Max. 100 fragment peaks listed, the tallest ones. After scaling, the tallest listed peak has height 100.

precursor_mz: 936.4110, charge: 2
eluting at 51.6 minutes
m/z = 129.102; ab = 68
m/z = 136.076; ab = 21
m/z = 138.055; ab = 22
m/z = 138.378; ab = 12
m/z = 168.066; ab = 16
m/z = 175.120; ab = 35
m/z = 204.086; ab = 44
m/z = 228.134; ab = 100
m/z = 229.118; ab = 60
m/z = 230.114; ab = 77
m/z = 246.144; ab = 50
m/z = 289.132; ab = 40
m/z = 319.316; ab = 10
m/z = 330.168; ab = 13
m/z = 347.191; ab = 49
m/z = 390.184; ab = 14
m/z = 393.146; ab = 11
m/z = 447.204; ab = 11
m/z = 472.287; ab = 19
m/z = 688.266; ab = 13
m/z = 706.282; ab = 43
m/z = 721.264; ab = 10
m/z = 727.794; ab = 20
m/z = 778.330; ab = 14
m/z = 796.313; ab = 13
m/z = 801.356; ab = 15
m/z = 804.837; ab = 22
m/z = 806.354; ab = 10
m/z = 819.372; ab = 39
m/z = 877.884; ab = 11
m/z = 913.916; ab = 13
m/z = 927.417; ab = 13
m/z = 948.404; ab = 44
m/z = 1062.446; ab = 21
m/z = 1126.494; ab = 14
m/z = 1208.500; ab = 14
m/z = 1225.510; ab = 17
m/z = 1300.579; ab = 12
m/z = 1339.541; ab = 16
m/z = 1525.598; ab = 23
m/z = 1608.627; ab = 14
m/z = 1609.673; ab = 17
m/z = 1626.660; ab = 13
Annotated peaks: 246.144 y2, 347.191 y3, 289.132 b2, 390.184 b3, 447.204 b4, 706.282 b7, 819.372 b8, 948.404 b9, 1062.446 b10, 1225.510 b11, 1339.541 b12, 727.794 b13^2, 1525.598 b14, 1626.660 b15, 228.134 y2-18, 229.118 y2-17, 330.168 y3-17, 688.266 b7-18, 801.356 b8-18, 1208.500 b11-17, 1608.627 b15-18, 804.837 b15-18^2, 927.417 p-18^2, 230.114 internal TQ, 136.076 Imm-Y
Assignment: C[Carbamidomethyl]KTGSGDIENYNDATQV
ID confidence: high
Other contenders: n/a
Calculated monoisotopic mass: 1870.8003 Da
Matched intensity: 68%
Backbone bonds with an ion: 12 of 16

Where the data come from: Protein digestion was performed with trypsin.